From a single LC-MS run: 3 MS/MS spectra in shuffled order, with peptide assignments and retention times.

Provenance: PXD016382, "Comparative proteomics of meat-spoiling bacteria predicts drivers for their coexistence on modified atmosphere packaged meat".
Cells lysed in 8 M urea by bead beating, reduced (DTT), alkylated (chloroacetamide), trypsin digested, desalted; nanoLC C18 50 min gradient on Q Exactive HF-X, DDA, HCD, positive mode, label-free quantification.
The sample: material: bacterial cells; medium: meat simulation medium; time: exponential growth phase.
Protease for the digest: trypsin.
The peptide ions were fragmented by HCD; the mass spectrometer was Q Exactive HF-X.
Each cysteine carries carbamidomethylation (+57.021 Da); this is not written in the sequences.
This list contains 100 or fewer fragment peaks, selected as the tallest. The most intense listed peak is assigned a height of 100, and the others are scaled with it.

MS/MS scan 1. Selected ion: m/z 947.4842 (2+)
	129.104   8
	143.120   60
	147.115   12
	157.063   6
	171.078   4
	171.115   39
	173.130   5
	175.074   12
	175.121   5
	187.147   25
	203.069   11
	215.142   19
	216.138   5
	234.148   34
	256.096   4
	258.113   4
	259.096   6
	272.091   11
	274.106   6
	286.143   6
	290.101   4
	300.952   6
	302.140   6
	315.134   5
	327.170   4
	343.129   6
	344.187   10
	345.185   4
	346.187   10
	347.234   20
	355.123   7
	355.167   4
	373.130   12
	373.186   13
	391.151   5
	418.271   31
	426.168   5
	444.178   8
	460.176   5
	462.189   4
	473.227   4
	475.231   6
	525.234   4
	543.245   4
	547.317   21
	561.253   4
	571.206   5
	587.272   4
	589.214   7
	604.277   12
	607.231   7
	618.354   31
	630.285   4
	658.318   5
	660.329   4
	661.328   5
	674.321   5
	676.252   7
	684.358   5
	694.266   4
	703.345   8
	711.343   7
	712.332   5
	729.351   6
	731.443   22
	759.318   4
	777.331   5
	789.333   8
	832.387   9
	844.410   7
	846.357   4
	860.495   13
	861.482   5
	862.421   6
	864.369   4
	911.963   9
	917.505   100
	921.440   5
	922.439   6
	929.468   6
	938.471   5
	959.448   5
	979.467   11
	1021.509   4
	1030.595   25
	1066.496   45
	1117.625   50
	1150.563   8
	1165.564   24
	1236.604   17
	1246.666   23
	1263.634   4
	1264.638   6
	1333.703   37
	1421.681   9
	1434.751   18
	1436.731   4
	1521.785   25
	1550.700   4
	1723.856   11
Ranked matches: {"AVN[+0.9840]SSTSESIGELAEALSK": "99%"}
Annotated peaks: 129.104 (y1-H2O); 143.120 (a2); 147.115 (y1); 157.063 (internal SS-H2O); 171.115 (b2); 175.074 (internal SS); 203.069 (internal N[+0.9840]S); 216.138 (y2-H2O); 234.148 (y2); 272.091 (internal N[+0.9840]SS-H2O); 286.143 (b3); 290.101 (internal N[+0.9840]SS); 302.140 (internal VN[+0.9840]S); 347.234 (y3); 355.167 (b4-H2O); 391.151 (internal N[+0.9840]SST); 418.271 (y4); 543.245 (b6-H2O); 547.317 (y5); 561.253 (b6); 618.354 (y6); 630.285 (b7-H2O); 731.443 (y7); 759.318 (b8-H2O); 777.331 (b8); 846.357 (b9-H2O); 862.421 (y17^2+); 864.369 (b9); 911.963 (y18^2+); 917.505 (y9); 938.471 (precursor-H2O^2+); 959.448 (b10-H2O); 1030.595 (y10); 1117.625 (y11); 1246.666 (y12); 1333.703 (y13); 1434.751 (y14); 1521.785 (y15); 1723.856 (y17)
tR = 58.8 min

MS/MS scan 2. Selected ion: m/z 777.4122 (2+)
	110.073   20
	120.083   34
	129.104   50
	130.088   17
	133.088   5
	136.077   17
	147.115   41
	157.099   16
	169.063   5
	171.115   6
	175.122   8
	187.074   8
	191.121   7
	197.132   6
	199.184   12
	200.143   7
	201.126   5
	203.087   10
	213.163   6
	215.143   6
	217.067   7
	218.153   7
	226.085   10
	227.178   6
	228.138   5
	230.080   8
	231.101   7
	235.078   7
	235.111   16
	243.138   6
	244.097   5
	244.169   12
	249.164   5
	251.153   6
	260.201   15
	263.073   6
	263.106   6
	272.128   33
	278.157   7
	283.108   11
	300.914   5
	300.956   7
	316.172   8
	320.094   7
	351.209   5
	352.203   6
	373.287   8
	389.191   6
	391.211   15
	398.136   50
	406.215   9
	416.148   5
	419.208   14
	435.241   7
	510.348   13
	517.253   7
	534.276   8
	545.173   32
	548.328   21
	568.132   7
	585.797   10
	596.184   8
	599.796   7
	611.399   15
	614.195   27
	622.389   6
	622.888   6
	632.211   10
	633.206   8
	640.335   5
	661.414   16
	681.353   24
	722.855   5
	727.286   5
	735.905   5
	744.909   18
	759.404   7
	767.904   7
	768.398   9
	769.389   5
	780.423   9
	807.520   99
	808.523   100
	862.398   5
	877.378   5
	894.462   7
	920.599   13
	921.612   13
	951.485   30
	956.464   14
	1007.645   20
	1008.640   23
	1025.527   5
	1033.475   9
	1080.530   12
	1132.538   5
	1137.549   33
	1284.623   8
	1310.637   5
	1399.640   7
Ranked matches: {"AN[+0.9840]GGDMSLPVTHLLK": "98%"}
Annotated peaks: 110.073 (imm(H)); 129.104 (y1-H2O); 130.088 (y1-NH3); 147.115 (y1); 169.063 (b2-H2O); 187.074 (b2); 226.085 (b3-H2O); 230.080 (internal N[+0.9840]GG); 244.097 (b3); 260.201 (y2); 283.108 (b4-H2O); 352.203 (internal THL); 373.287 (y3); 398.136 (b5-H2O); 416.148 (b5); 435.241 (internal PVTH); 510.348 (y4); 548.328 (internal PVTHL); 611.399 (y5); 661.414 (internal PVTHLL); 807.520 (y7); 808.523 (y7 13C); 920.599 (y8); 1007.645 (y9); 1008.640 (y9 13C)
tR = 52.2 min

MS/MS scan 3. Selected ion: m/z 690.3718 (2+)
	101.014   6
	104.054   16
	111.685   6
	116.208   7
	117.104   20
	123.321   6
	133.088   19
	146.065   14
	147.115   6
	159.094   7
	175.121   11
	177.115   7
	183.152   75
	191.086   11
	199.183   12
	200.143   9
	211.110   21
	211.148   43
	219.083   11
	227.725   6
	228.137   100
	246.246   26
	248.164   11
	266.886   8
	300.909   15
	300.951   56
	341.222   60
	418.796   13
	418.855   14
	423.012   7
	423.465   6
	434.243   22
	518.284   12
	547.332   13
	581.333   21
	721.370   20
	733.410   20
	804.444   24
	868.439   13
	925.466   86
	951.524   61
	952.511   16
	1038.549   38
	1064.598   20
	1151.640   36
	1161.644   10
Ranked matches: {"MSPIFAWLWTK": "99%"}
Annotated peaks: 104.054 (imm(M)); 147.115 (y1); 159.094 (imm(W)); 191.086 (a2); 219.083 (b2); 248.164 (y2); 434.243 (y3); 518.284 (internal IFAW); 547.332 (y4); 581.333 (y9^2+); 733.410 (y5); 804.444 (y6); 951.524 (y7); 1064.598 (y8); 1161.644 (y9)
tR = 68.4 min